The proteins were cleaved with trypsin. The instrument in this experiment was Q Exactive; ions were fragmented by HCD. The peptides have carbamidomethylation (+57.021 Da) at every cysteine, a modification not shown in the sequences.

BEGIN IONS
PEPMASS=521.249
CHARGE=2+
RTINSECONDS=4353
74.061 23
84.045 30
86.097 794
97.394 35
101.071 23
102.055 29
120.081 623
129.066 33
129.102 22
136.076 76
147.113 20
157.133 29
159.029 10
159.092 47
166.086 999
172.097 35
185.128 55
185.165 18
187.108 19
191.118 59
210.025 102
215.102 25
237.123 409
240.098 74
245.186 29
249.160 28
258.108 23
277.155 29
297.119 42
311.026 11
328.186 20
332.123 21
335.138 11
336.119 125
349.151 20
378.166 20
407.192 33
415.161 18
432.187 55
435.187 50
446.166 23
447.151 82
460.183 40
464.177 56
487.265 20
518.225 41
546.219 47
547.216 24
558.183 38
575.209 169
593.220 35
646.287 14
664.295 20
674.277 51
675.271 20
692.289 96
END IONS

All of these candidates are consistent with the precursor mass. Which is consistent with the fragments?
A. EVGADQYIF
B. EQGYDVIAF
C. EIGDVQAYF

B. How many b and y ions match? 1 for A, 5 for B and 1 for C.

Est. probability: 0.99
Peaks accounted for: [(84.045, "Imm-E-H2O"), (86.097, "Imm-L/I"), (101.071, "Imm-Q"), (102.055, "a1"), (120.081, "Imm-F"), (136.076, "Imm-Y"), (157.133, "internal-IA-CO"), (166.086, "y1"), (185.128, "internal-IA"), (187.108, "internal-DV-CO"), (215.102, "internal-DV"), (237.123, "y2"), (240.098, "b2-H2O"), (258.108, "b2"), (297.119, "b3-H2O"), (328.186, "internal-DVI"), (336.119, "internal-GYD"), (349.151, "internal-QGY"), (378.166, "internal-YDV"), (435.187, "internal-GYDV"), (460.183, "b4-H2O"), (464.177, "internal-QGYD"), (575.209, "b5-H2O"), (593.220, "b5"), (664.295, "a6"), (674.277, "b6-H2O"), (692.289, "b6")]